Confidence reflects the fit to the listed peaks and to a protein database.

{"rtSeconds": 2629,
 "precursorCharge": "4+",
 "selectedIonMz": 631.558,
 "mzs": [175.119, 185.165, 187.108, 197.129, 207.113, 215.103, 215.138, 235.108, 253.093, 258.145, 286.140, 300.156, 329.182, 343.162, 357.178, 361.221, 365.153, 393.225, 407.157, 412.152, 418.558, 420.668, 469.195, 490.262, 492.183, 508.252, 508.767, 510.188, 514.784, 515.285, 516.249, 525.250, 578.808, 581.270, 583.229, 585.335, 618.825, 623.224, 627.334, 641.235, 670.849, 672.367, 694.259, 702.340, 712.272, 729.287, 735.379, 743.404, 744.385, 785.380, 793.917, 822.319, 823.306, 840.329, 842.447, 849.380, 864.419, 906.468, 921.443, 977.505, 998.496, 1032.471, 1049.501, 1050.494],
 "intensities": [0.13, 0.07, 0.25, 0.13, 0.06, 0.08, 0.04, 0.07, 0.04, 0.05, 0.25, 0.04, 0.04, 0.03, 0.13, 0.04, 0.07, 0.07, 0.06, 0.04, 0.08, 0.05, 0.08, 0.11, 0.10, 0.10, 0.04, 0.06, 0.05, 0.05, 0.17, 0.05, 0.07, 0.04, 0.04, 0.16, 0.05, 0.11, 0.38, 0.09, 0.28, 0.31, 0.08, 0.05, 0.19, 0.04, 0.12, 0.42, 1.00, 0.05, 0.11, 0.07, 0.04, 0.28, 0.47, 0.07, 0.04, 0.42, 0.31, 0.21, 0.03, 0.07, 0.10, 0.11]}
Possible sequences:
  EQHDMAQPVFSPAVQRPDEVSR - secure, 99%
Elemental formula: C107H167N33O36S
From protein: Uncharacterized protein (MXAN_6116, Q1CZC2)
Organism: Myxococcus xanthus
Measured neutral mass: 2522.203 Da
Stretches of unproven order: E1-M5, A13-R16, P17-D18, V20-S21
Labelled peaks:
175.119 → y1
187.108 → internal VS
197.129 → internal PV
207.113 → internal FS-CO
235.108 → internal FS
253.093 → internal HD
343.162 → y6-NH3²⁺
361.221 → y3
412.152 → b7-NH3²⁺
418.558 → y11³⁺
420.668 → b7²⁺
469.195 → b8²⁺
490.262 → y4
492.183 → b4-H2O
578.808 → y10²⁺
618.825 → y11-NH3²⁺
623.224 → b5-H2O
627.334 → y11²⁺
641.235 → b5
670.849 → y12²⁺
694.259 → b6-H2O
702.340 → y6
712.272 → b6
735.379 → y13-H2O²⁺
744.385 → y13²⁺
793.917 → y14²⁺
822.319 → b7-H2O
823.306 → b7-NH3
840.329 → b7
842.447 → y15²⁺
906.468 → y16²⁺

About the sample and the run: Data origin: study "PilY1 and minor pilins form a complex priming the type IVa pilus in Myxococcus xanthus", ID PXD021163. Taxon: Myxococcus xanthus DK 1622. Peptides were generated by digestion with trypsin. Instrument for these spectra: Q Exactive.